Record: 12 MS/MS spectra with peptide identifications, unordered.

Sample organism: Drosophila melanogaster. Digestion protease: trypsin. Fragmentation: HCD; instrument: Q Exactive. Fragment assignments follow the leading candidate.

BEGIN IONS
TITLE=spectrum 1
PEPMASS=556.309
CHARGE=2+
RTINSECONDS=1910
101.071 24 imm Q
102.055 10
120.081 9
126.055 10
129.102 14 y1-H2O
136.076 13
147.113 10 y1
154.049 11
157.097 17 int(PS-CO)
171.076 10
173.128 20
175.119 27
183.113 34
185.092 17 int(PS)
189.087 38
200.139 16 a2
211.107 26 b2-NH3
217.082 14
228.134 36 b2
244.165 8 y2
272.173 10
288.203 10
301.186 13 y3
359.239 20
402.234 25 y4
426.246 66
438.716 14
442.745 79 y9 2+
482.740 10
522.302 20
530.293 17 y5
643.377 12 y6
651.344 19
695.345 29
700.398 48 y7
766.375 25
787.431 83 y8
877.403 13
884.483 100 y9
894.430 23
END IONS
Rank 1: LNPSGLQTGPK (confident, 99%)
Calculated monoisotopic mass: 1110.6033 Da; Organism: Drosophila melanogaster

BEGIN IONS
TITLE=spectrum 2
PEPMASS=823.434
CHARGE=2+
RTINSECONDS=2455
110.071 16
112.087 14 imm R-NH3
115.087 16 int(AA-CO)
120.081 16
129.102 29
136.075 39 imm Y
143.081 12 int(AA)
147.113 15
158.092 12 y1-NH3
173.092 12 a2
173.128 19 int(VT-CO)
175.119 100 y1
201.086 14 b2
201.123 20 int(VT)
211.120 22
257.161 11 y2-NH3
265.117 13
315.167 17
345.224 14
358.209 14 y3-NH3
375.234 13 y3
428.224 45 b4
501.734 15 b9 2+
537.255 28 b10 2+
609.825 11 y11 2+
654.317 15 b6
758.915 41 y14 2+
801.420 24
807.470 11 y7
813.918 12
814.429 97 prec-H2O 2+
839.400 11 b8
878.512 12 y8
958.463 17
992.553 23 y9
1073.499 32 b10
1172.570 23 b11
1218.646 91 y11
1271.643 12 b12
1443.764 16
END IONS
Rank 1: EAARPENAYAVVTVR (confident, 99%)
Calculated monoisotopic mass: 1644.8584 Da; Organism: Drosophila melanogaster

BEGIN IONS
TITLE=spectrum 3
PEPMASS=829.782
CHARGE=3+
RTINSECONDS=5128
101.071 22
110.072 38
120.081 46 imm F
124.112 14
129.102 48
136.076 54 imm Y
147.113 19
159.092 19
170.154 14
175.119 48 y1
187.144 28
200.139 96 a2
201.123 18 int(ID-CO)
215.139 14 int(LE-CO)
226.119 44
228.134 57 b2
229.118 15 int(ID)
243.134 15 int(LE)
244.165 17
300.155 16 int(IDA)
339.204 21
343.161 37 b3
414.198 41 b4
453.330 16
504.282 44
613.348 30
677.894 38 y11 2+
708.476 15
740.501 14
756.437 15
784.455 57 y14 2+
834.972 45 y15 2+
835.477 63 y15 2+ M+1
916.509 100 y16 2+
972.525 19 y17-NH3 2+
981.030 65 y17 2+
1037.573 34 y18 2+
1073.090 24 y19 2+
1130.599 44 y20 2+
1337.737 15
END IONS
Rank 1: NIDALEYTGGVPFEVLRPVLER (probable, 90%)
Calculated monoisotopic mass: 2486.3169 Da; Organism: Drosophila melanogaster

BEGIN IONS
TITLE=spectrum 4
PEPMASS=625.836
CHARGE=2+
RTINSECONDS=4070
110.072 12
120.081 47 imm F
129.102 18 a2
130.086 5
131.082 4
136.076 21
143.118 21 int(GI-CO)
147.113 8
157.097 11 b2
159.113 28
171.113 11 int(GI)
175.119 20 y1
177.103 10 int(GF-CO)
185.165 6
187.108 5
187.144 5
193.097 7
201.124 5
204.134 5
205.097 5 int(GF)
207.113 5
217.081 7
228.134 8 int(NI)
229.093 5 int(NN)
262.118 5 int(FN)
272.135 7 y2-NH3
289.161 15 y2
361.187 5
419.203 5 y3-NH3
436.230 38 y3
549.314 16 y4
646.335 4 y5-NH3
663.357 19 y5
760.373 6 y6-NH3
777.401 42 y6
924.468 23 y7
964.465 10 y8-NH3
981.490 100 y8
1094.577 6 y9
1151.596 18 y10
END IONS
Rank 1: VGIGFNNIFNR (confident, 99%)
Calculated monoisotopic mass: 1249.6568 Da; Organism: Drosophila melanogaster

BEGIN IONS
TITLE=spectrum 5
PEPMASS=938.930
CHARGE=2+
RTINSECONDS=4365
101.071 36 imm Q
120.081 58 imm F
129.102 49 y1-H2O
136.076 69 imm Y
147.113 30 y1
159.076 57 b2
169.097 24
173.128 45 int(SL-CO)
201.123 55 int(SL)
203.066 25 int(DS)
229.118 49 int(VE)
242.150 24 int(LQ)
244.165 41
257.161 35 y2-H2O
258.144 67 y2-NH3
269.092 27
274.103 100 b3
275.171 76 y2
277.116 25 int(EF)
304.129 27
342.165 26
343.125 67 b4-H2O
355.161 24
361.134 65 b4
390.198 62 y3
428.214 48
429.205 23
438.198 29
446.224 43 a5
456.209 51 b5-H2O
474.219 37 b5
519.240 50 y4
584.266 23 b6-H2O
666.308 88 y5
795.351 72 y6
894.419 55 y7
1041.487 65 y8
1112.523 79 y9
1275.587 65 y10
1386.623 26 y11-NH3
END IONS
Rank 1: TGDSLQYAFVEFEDQK (confident, 99%)
Calculated monoisotopic mass: 1875.8527 Da; Organism: Drosophila melanogaster

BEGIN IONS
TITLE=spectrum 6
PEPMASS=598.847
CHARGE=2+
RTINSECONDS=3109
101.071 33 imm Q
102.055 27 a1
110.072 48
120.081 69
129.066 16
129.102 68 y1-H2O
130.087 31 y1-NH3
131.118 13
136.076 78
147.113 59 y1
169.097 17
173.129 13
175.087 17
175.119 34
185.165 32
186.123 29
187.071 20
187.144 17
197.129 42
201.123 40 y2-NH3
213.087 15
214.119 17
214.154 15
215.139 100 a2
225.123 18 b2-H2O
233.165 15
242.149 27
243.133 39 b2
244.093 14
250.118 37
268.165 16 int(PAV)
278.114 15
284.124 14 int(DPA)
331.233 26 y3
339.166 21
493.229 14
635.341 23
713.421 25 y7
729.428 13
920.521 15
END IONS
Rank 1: EILQDPAVLAK (probable, 90%)
Calculated monoisotopic mass: 1195.6812 Da; Organism: Drosophila melanogaster

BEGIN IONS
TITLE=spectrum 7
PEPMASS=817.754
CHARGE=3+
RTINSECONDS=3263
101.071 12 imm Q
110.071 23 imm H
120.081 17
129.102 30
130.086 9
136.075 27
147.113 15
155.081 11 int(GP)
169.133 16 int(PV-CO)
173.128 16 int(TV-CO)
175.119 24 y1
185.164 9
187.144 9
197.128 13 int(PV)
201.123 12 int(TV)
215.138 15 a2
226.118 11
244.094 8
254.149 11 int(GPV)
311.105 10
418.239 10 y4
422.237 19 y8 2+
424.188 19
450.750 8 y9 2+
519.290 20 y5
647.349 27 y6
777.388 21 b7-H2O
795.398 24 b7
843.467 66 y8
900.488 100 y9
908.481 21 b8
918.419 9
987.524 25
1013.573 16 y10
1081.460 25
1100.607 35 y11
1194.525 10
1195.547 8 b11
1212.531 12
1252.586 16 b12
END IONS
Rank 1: LEQHSTVIGDDGVSLGPVQTGSVR (confident, 99%)
Calculated monoisotopic mass: 2450.2401 Da; Organism: Drosophila melanogaster

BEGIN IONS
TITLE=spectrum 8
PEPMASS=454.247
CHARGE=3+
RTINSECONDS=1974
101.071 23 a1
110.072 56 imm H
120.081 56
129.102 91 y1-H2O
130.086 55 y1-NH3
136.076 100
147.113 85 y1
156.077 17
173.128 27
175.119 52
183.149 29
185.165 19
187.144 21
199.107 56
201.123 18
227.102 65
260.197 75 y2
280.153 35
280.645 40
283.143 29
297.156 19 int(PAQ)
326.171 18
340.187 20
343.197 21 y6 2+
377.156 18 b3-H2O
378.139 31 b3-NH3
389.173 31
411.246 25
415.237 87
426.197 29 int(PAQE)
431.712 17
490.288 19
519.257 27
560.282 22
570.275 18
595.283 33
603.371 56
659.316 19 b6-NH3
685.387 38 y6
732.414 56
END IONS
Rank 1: QEHPIAPAQEIK (probable, 90%)
Calculated monoisotopic mass: 1359.7147 Da; Organism: Drosophila melanogaster

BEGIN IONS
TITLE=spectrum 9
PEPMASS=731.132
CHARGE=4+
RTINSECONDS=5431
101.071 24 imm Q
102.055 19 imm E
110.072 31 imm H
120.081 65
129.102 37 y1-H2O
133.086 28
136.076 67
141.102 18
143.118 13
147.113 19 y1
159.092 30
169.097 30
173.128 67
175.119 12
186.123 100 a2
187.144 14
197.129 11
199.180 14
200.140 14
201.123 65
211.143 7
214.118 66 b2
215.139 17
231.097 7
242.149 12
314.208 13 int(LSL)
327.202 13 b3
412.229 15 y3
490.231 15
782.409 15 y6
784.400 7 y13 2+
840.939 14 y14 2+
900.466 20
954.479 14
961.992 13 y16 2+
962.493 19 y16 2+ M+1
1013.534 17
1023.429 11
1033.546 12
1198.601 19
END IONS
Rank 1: NVLSLTEELNQLLSEKDNVLQEHQK (probable, 90%)
Calculated monoisotopic mass: 2920.5142 Da; Organism: Drosophila melanogaster

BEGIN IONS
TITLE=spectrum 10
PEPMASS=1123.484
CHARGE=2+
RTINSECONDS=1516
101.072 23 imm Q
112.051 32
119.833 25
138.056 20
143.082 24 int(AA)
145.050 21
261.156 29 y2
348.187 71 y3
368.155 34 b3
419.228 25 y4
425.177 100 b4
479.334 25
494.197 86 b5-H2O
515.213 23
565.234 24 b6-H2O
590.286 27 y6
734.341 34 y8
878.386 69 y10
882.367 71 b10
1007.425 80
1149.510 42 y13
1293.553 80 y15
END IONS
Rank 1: [-17.0265]-QQQGSAGGNAAGSAAEGSGSGNASNK (probable, 90%)
Calculated monoisotopic mass: 2244.9592 Da; Organism: Drosophila melanogaster

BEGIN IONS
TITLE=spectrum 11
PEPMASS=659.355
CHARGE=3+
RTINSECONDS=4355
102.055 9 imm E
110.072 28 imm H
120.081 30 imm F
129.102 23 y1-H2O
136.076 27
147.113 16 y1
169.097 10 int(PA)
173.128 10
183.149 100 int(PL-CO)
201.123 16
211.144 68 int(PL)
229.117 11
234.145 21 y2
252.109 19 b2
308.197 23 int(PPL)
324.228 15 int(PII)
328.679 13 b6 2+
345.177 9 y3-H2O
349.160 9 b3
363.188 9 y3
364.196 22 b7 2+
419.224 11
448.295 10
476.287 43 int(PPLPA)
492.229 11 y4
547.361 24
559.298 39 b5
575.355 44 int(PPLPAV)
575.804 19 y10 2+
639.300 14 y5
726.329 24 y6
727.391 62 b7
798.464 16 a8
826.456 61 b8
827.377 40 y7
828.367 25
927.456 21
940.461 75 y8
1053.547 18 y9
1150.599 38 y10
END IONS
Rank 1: NHPPLPAVPIITSFEESK (confident, 99%)
Calculated monoisotopic mass: 1975.0415 Da

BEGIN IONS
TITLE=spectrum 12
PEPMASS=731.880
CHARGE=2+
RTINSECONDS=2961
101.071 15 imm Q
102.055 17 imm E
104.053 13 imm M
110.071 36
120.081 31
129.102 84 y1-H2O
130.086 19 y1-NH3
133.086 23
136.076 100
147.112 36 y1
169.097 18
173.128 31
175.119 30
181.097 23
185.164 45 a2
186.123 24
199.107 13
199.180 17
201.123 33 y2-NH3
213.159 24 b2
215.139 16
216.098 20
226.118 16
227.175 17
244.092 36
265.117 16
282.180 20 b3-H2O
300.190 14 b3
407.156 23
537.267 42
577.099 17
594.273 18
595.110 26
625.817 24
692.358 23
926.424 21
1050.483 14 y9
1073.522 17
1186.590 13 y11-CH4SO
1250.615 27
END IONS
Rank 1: VISILEEQDM[+15.9949]AAK (probable, 90%)
Calculated monoisotopic mass: 1461.7385 Da; Organism: Drosophila melanogaster